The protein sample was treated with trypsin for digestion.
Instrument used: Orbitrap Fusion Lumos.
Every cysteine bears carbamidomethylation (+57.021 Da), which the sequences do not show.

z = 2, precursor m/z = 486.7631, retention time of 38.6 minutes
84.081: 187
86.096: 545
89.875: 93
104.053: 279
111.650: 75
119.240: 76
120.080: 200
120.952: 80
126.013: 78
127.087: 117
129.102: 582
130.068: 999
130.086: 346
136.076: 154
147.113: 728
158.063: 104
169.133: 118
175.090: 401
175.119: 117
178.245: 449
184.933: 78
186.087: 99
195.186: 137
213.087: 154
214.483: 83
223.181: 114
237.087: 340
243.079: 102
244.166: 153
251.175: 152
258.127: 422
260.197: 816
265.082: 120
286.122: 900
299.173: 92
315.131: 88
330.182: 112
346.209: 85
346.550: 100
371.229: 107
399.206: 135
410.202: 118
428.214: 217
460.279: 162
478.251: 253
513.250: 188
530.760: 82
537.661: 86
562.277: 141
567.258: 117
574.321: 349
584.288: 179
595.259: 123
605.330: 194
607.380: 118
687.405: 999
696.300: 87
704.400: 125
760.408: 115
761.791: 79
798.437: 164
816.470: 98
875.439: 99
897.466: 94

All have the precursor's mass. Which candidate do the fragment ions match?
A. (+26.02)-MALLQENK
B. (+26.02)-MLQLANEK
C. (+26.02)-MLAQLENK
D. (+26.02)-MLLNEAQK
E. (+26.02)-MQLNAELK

E

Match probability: 90%
Identified fragments:
ion	m/z
y1	147.113
y2	260.197
y4	460.279
y5	574.321
y6	687.405
b1	158.063
b2	286.122
b3	399.206
b4	513.250
b5	584.288
y1-18	129.102
y1-17	130.086
y3-18	371.229
y7-17	798.437
b5-17	567.258
b6-17	696.300
a1	130.068
a2	258.127
precursor-17^2	478.251
internal-NA	186.087
internal-LNA	299.173
internal-NAE	315.131
internal-LNAE	428.214
Imm-K-17	84.081
Imm-L/I	86.096
Imm-M	104.053